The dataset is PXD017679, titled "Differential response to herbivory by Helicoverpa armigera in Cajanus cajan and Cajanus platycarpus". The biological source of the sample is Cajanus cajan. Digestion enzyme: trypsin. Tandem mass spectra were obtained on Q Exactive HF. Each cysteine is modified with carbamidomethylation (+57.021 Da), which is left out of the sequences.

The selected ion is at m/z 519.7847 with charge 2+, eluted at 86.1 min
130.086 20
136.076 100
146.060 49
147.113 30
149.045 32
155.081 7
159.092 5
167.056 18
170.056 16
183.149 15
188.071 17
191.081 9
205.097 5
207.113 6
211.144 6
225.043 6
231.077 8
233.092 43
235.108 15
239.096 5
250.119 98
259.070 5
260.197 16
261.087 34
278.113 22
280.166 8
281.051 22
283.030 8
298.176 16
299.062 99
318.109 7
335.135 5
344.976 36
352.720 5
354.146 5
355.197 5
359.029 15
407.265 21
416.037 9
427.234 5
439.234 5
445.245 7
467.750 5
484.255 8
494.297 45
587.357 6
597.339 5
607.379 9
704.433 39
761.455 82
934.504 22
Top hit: NYGPLSFLK (almost certain)
Modifications: none
Error: +0.3 ppm
Cleavages seen: 7 of 8
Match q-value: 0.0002
Measured neutral mass: 1037.555 Da
Fragment ions: 130.086 (y1-NH3) | 136.076 (immonium Y) | 147.113 (y1) | 155.081 (int. GP) | 183.149 (int. PL-CO) | 207.113 (int. SF-CO) | 211.144 (int. PL) | 235.108 (int. SF) | 250.119 (a2) | 260.197 (y2) | 261.087 (b2-NH3) | 278.113 (b2) | 280.166 (int. PLS-H2O) | 298.176 (int. PLS) | 318.109 (b3-NH3) | 335.135 (b3) | 352.720 (y6 2+) | 355.197 (int. GPLS) | 407.265 (y3) | 445.245 (int. PLSF) | 494.297 (y4) | 607.379 (y5) | 704.433 (y6) | 761.455 (y7)